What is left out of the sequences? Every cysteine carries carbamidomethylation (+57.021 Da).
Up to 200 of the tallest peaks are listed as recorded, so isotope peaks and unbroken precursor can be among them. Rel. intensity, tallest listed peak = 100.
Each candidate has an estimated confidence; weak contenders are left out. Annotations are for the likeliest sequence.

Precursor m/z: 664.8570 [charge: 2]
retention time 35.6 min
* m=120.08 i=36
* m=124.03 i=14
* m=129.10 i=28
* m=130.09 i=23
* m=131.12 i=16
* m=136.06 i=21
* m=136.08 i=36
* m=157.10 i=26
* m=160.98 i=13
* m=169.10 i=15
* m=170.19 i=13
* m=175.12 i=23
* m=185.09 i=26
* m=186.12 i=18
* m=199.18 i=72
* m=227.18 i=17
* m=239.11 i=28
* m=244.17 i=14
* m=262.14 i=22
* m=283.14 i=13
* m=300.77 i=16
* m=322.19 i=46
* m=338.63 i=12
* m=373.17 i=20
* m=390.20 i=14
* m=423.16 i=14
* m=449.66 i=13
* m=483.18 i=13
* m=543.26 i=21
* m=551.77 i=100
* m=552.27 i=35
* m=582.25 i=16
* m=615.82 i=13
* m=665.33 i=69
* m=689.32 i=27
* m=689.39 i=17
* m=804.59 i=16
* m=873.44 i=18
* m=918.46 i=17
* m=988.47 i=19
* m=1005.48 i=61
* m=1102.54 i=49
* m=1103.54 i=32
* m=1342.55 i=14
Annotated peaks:
129.10,y1-18
130.09,y1-17
157.10,PS-28 internal
185.09,PS internal
199.18,a2
227.18,b2
262.14,y2
373.17,y3-17
390.20,y3
543.26,y10-17^2
551.77,y10^2
552.27,y10^2 M+1
689.39,y6
918.46,y8
1005.48,y9
1102.54,y10
1103.54,y10 M+1
Ranking:
1. LLPSDNSVIQDK (confidence 99%)
Modified residues: none | Calculated monoisotopic mass: 1327.6983 Da | Precursor error: +0.8 ppm | Bonds covered: 6 of 11 | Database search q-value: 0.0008 | From protein: Importin-11 (IPO11, Q9UI26)

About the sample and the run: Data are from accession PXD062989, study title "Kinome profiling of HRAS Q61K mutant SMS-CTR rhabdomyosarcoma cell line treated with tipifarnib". Biological source: Homo sapiens. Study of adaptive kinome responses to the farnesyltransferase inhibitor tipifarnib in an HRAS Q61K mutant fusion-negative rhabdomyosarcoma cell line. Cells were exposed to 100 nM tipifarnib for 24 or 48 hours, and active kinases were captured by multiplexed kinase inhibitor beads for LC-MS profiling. Conditions of this sample: strain: SMS-CTR; material: rhabdomyosarcoma cell line; genotype: HRAS Q61K mutant; extract: multiplexed kinase inhibitor bead enrichment. Protein cleavage by trypsin. Precursors were fragmented using HCD; instrument: Q Exactive HF.